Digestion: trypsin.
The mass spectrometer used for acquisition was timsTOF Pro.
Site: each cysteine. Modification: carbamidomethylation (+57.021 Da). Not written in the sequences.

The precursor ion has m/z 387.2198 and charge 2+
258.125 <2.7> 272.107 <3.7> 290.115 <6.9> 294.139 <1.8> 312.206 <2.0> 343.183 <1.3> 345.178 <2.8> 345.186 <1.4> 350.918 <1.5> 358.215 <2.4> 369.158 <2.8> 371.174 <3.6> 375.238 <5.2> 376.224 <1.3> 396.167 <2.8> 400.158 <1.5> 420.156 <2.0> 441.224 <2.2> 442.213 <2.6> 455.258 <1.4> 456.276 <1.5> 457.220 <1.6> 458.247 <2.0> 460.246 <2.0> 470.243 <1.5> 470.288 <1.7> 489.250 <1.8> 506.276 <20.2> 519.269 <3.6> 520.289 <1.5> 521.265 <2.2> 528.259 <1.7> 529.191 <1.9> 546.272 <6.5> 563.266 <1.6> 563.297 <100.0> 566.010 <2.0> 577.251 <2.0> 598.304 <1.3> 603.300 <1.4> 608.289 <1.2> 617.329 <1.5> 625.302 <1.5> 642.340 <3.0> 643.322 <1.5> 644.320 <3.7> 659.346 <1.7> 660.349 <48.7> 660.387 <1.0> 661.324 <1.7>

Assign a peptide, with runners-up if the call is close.
  LPGMTVR (prob. 0.99)

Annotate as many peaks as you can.
mz,ion
272.107,int. GMT-H2O
290.115,int. GMT
358.215,y3-NH3
375.238,y3
489.250,y4-NH3
506.276,y4
546.272,y5-NH3
563.297,y5
642.340,y6-H2O
643.322,y6-NH3
660.349,y6

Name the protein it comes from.
Nucleotidyltransferase family protein (CCNA_01210, A0A0H3C7D9), residues 72 to 78.

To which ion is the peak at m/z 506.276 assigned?
The peak at m/z 506.276 is the ion y4, which here means the last 4 residues (MTVR), charge 1+.